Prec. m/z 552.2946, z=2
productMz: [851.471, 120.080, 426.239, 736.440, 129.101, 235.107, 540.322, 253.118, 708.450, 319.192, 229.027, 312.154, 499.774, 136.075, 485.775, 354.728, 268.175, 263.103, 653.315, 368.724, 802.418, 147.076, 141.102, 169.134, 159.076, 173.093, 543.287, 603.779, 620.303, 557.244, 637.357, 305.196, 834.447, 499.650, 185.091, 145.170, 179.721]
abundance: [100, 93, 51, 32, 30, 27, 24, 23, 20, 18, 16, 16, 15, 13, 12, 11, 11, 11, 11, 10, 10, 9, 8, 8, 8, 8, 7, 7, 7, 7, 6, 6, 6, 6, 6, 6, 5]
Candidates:
#1 KRPSAPVDFS, 99%
Calculated mass: 1102.5771 Da
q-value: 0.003
Protein match: LRP chaperone MESD (MESD, Q14696)
Species: Homo sapiens
Neutral mass: 1102.575 Da
Order taken from the database: K1-A5
Fragment assignments:
- 253.118: y2
- 540.322: b5
- 319.192: b6++
- 736.440: b7
- 368.724: b7++
- 851.471: b8
- 426.239: b8++
- 499.774: b9++
- 235.107: y2-H2O
- 268.175: b2-NH3
- 834.447: b8-NH3
- 708.450: a7
- 543.287: precursor-H2O++
- 159.076: SA internal
- 185.091: PS internal
- 263.103: DF internal
- 312.154: PVD internal
- 120.080: Imm-F

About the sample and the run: Organism: Homo sapiens. Sample details: material: frontal cortex; clinical group: Alzheimer's disease. Proteolysis: Lys-N. Mass spectrometer Orbitrap Eclipse, fragmentation HCD.